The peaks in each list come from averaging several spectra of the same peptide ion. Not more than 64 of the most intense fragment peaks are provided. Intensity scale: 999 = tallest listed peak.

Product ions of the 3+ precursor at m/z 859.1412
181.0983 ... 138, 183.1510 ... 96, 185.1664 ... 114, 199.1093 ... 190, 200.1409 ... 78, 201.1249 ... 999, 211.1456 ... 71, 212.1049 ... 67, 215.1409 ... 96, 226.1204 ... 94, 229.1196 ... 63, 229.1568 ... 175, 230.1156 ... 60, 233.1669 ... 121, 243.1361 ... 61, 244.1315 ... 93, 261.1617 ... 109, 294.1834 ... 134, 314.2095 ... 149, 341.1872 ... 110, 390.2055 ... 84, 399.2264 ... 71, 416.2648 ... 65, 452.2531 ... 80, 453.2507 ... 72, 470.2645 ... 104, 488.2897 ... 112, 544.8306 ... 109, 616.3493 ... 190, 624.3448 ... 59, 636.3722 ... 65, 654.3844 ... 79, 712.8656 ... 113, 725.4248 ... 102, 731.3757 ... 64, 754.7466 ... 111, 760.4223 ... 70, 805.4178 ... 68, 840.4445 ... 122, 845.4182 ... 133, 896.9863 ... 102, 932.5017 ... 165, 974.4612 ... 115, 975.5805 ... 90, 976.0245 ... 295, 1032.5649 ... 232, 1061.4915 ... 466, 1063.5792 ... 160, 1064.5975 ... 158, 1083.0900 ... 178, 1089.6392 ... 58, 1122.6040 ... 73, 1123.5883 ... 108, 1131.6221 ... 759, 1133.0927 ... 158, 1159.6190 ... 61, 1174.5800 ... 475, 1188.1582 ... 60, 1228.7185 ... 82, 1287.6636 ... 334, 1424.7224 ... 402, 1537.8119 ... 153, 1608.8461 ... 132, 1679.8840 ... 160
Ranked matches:
#1 SLLPTLSAIAALHLLSENDAEQLR (0.99)
PTMs: none | Calculated mass: 2574.4017 Da | Share of listed intensity explained: 69% | Order not shown by the fragments: S1-L2, A20-E21, Q22-R24
Ions assigned: 416.26 -> y(3) +QLR | 616.35 -> y(5) +AE | 731.38 -> y(6) +D | 845.42 -> y(7) +N | 974.46 -> y(8) +E | 1061.49 -> y(9) +S | 1174.58 -> y(10) +L | 1287.66 -> y(11) +L | 1424.72 -> y(12) +H | 712.87 -> y(12)^2+ | 1537.81 -> y(13) +L | 1608.85 -> y(14) +A | 1679.88 -> y(15) +A | 840.44 -> y(15)^2+ | 896.99 -> y(16)^2+ +I | 932.50 -> y(17)^2+ +A | 976.02 -> y(18)^2+ +S | 1032.56 -> y(19)^2+ +L | 1083.09 -> y(20)^2+ +T | 1131.62 -> y(21)^2+ +P | 754.75 -> y(21)^3+ | 1188.16 -> y(22)^2+ +L | 201.12 -> b(2) +SL | 314.21 -> b(3) +L | 1122.60 -> y(21)-H2O^2+ | 181.10 -> internal-PT-H2O | 183.15 -> internal-LP-CO | 199.11 -> internal-PT | 211.15 -> internal-LP | 215.14 -> internal-TL | 399.23 -> internal-PTLS | 470.26 -> internal-PTLSA

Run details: Sample from Escherichia coli. The method of fragmentation was HCD.